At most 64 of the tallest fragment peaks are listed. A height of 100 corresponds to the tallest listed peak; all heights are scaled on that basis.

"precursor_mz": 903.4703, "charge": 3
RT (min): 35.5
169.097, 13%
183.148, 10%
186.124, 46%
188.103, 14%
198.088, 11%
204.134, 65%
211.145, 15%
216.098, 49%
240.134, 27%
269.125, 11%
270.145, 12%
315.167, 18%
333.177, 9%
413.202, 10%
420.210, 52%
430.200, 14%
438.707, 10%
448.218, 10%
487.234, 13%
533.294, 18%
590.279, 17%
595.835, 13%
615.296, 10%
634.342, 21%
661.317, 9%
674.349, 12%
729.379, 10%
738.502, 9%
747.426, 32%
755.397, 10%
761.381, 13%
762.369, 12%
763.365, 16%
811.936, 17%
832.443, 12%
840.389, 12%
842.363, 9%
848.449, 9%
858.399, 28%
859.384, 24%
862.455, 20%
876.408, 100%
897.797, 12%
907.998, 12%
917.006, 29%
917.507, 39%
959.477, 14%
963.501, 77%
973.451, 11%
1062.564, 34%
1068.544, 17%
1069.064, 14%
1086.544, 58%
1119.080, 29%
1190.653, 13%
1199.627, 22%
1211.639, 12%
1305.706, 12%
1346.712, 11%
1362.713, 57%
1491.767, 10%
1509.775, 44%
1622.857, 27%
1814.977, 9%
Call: NTAK[Carbamidomethyl]TTSDPIIFGDKVTDLTLSEGK (highly likely, 90%)
Matched intensity: 81% | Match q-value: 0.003 | Protein match: Hypothetical lipoprotein (Fjoh_0405, A5FMX3) | Protein's organism: Flavobacterium johnsoniae | Precursor neutral mass: 2707.389 Da
Explained peaks:
169.097, 13% = ?
183.148, 10% = int. PI-CO
186.124, 46% = y2-H2O+
188.103, 14% = a2+
198.088, 11% = b2-H2O+
204.134, 65% = y2+
211.145, 15% = int. PI
216.098, 49% = b2+
240.134, 27% = ?
269.125, 11% = b3-H2O+
270.145, 12% = ?
315.167, 18% = y3-H2O+
333.177, 9% = y3+
413.202, 10% = int. SDPI
420.210, 52% = y4+
430.200, 14% = ?
438.707, 10% = b8++
448.218, 10% = int. FGDK
487.234, 13% = b9++
533.294, 18% = y5+
590.279, 17% = ?
595.835, 13% = y11++
615.296, 10% = ?
634.342, 21% = y6+
661.317, 9% = ?
674.349, 12% = b6+
729.379, 10% = ?
738.502, 9% = ?
747.426, 32% = y7+
755.397, 10% = y14++
761.381, 13% = b7+
762.369, 12% = ?
763.365, 16% = ?
811.936, 17% = y15++
832.443, 12% = ?
840.389, 12% = ?
842.363, 9% = ?
848.449, 9% = ?
858.399, 28% = b8-H2O+
859.384, 24% = b8-NH3+
862.455, 20% = y8+
876.408, 100% = b8+
897.797, 12% = parent-NH3+++
907.998, 12% = y17-H2O++
917.006, 29% = y17++
917.507, 39% = y17++ isotope
959.477, 14% = ?
963.501, 77% = y9+
973.451, 11% = b9+
1062.564, 34% = y10+
1068.544, 17% = ?
1069.064, 14% = ?
1086.544, 58% = b10+
1119.080, 29% = y21++
1190.653, 13% = ?
1199.627, 22% = b11+
1211.639, 12% = y22++
1305.706, 12% = ?
1346.712, 11% = ?
1362.713, 57% = y13+
1491.767, 10% = y14-H2O+
1509.775, 44% = y14+
1622.857, 27% = y15+
1814.977, 9% = y17-H2O+

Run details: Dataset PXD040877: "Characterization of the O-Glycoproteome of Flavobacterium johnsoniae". The sample derives from Flavobacterium johnsoniae UW101. Experimental condition: strain: UW101; extract: SDS-PAGE gel bands, trypsin digest. Protease for the digest: trypsin. Instrument of acquisition: Orbitrap Fusion Lumos.